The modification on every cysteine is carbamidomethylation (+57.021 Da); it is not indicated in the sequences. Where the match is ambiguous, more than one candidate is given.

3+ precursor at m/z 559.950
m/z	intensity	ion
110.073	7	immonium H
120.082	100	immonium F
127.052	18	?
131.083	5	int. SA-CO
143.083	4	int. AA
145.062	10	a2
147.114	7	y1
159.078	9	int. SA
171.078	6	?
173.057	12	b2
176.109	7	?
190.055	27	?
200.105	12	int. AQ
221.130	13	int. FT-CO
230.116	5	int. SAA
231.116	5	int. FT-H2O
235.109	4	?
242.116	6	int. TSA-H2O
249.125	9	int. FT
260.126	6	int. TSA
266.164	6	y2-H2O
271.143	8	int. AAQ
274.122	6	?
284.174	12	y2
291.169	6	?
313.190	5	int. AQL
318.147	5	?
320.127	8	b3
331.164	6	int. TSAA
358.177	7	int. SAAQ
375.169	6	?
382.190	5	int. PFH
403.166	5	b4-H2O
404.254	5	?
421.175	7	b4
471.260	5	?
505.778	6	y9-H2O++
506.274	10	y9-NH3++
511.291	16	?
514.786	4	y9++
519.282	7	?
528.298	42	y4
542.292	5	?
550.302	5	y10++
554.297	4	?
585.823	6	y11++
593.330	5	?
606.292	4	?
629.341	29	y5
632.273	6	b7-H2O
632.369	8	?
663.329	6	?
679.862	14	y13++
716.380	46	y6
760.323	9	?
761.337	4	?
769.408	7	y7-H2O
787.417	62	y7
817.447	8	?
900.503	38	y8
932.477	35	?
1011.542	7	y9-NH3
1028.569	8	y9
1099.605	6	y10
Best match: GDFTSAAQLASTPFHK
Estimated probability: 99%
Modified residues: none
Calculated monoisotopic mass: 1676.8158 Da
Intensity explained: 73%
Neutral mass: 1676.828 Da
Residues the ladder does not order: G1-D2, P13-F14

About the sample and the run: Sampled organism(s): Homo sapiens. Frag. method: HCD.